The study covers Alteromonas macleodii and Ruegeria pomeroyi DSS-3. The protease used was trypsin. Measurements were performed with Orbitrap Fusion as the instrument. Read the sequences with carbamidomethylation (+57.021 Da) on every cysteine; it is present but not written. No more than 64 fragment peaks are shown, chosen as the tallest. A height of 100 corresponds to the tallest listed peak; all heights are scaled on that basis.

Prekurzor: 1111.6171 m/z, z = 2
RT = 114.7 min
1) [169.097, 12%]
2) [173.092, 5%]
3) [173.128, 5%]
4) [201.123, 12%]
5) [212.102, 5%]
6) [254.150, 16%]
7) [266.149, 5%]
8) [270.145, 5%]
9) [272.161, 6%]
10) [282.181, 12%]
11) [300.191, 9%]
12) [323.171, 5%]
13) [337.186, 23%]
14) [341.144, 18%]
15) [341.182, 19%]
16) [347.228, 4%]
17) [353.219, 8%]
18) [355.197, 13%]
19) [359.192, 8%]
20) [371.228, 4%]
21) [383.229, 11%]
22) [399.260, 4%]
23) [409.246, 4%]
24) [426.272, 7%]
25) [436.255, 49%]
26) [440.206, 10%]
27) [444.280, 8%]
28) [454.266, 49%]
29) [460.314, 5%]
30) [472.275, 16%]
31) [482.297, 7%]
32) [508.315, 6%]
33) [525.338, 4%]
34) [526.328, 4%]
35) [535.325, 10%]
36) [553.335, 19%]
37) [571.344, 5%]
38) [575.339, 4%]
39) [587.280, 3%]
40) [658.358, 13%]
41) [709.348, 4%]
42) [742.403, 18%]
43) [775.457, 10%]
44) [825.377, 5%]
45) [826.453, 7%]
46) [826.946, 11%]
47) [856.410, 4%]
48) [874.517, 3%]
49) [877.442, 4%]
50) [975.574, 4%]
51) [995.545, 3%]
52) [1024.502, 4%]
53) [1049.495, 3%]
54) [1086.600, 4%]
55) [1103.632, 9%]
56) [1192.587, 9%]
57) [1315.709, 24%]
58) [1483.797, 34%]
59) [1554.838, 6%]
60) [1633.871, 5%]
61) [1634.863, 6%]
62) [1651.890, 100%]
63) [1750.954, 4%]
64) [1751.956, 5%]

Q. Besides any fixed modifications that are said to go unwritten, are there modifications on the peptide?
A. No, there is none to report.

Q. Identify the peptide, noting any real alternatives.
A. ATVSLVPAPAPDQTVSLDLSLK
P(correct): 99%

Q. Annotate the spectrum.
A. 169.097 is int(PA) | 173.092 is b2+ | 173.128 is int(TV-CO) | 201.123 is int(TV) | 254.150 is b3-H2O+ | 266.149 is int(PAP) | 272.161 is b3+ | 282.181 is int(VSL-H2O) | 300.191 is int(VSL) | 337.186 is int(PAPA) | 341.144 is int(PDQ) | 341.182 is b4-H2O+ | 347.228 is y3+ | 359.192 is b4+ | 399.260 is int(VSLV) | 444.280 is a5+ | 454.266 is b5-H2O+ | 460.314 is y4+ | 472.275 is b5+ | 553.335 is b6-H2O+ | 571.344 is b6+ | 575.339 is y5+ | 658.358 is y12++ | 742.403 is y14++ | 775.457 is y7+ | 826.453 is y16++ | 874.517 is y8+ | 975.574 is y9+ | 1086.600 is y10-NH3+ | 1103.632 is y10+ | 1315.709 is y12+ | 1483.797 is y14+ | 1554.838 is y15+ | 1633.871 is y16-H2O+ | 1634.863 is y16-NH3+ | 1651.890 is y16+ | 1750.954 is y17+ | 1751.956 is y17+ isotope